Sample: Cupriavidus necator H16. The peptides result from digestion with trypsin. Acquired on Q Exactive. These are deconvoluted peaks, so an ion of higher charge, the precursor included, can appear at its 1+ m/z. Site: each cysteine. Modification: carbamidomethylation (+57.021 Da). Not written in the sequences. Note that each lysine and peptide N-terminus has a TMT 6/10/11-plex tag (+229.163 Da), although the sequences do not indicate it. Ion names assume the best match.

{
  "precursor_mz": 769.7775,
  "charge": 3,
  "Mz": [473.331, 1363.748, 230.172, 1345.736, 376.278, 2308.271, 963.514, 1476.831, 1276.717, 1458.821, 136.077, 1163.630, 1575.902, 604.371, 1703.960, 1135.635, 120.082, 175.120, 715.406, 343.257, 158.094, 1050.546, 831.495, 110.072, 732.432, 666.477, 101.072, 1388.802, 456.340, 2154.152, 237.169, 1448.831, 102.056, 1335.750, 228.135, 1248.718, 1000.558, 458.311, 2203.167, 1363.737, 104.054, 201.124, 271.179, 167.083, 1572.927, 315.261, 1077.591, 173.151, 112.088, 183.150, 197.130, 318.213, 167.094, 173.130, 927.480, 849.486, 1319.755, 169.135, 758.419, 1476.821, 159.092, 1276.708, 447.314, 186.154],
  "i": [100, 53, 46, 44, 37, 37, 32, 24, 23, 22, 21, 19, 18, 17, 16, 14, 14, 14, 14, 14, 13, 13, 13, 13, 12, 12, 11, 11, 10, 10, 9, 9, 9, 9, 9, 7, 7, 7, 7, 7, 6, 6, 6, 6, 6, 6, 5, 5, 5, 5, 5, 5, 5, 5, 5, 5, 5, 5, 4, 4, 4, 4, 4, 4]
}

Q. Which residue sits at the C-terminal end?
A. Lysine (K).

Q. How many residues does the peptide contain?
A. The peptide has 16 residues.

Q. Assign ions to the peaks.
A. y1 at 376.278, y2 at 473.331, y2^2+ at 237.169, y3 at 604.371, y4 at 732.432, y5 at 831.495, b6 at 963.514, b7 at 1050.546, b8 at 1163.630, b9 at 1276.708, b10 at 1363.737, b11 at 1476.831, b12 at 1575.902, b13 at 1703.960, y4-NH3 at 715.406, b10-H2O at 1345.736, b11-H2O at 1458.821, a8 at 1135.635, a9 at 1248.718, a10 at 1335.750, a11 at 1448.831, int(SL-CO) at 173.130, int(SL) at 201.124, int(VQ) at 228.135, imm(Q) at 101.072, imm(E) at 102.056, imm(M) at 104.054, imm(R-NH3) at 112.088, imm(Y) at 136.077, cleaved tag at 230.172

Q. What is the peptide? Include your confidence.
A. YLRGEDSLLSIVQMPK [98%]

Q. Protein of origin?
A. N5-carboxyaminoimidazole ribonucleotide mutase (purE, Q0KE52), residues 96 to 111.

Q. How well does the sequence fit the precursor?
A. From the calculated m/z, 769.7764, an error of +1.4 ppm follows.

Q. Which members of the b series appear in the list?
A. b6, b7, b8, b9, b10, b11, b12 and b13.

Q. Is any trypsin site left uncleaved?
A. Total missed: 1 (after R3).